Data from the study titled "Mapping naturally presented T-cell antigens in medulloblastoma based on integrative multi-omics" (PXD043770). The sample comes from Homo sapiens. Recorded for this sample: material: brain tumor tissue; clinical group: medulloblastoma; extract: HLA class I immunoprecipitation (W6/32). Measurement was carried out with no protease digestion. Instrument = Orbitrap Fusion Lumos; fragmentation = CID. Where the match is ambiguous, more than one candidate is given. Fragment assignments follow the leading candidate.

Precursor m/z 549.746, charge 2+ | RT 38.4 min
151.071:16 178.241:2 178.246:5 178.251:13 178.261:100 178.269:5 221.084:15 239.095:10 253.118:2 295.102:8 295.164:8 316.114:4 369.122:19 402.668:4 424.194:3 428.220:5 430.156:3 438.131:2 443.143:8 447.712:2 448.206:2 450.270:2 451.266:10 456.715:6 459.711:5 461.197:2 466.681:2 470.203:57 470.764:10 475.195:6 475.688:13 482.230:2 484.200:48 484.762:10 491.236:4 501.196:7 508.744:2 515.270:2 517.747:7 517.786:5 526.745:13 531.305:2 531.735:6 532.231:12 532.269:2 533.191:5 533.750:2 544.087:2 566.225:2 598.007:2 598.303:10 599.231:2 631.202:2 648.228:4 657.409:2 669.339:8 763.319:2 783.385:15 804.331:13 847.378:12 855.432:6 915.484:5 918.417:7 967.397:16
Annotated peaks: 484.20 (b8++), 967.40 (b8), 783.39 (y6), 475.69 (b8-NH3++), 804.33 (b7), 598.30 (y4), 451.27 (y3), 669.34 (y5), 295.16 (y2), 501.20 (b5), 517.75 (p-CH4SO++), 475.20 (b8-H2O++), 456.72 (y7++), 402.67 (b7++), 648.23 (b6), 316.11 (b3), 430.16 (b4), 447.71 (y7-H2O++), 631.20 (b6-NH3), 448.21 (y7-NH3++)
Call: DAENAM[Oxidation]RYI 99%
Modifications: oxidation on M6
Chemical formula: C45H71N13O17S
Calculated monoisotopic mass: 1097.4812 Da
Matched intensity: 32%
Cleavages seen: 7 of 8
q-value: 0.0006
Protein: Nuclear cap-binding protein subunit 2 (NCBP2, P52298)
Protein positions: 93-101
Taxon: Homo sapiens
Stretches of unproven order: D1-A2